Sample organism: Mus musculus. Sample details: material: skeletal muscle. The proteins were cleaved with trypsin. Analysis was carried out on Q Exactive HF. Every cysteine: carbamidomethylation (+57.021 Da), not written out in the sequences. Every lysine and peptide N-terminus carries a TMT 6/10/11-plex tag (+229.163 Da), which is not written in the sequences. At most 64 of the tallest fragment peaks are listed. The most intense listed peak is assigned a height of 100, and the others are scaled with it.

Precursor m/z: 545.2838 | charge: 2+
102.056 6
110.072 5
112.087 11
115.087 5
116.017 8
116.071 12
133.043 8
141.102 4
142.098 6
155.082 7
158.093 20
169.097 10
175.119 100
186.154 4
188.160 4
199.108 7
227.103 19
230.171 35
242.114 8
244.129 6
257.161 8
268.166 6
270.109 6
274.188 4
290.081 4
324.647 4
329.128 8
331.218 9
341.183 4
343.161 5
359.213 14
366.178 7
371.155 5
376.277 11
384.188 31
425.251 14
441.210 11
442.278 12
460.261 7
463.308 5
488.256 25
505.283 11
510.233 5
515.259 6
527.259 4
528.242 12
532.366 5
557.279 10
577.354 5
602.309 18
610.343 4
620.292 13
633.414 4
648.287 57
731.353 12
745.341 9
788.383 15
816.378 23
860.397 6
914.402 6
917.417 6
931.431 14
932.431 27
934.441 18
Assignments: 175.12 is y1, 274.19 is y2, 442.28 is y4, 602.31 is y5, 731.35 is y6, 366.18 is y6²⁺, 359.21 is b1, 488.26 is b2, 648.29 is b3, 745.34 is b4, 816.38 is b5, 158.09 is y1-NH3, 257.16 is y2-NH3, 425.25 is y4-NH3, 331.22 is a1, 460.26 is a2, 620.29 is a3, 788.38 is a5, 141.10 is PA-CO internal, 169.10 is PA internal, 268.17 is PAV internal, 290.08 is EC internal, 329.13 is CPA internal, 102.06 is imm E, 112.09 is imm R-NH3, 133.04 is imm C(cam), 230.17 is whole tag
Ranking: {"EECPAVR": 0.99}
Mods: only the fixed ones
Calculated monoisotopic mass: 1088.5487 Da
Mass error: +4.0 ppm
Intensity explained: 59%
Backbone bonds with an ion: 6 of 6
Organism: Mus musculus
Observed mass: 1088.553 Da
Order not fixed by the main ion series: none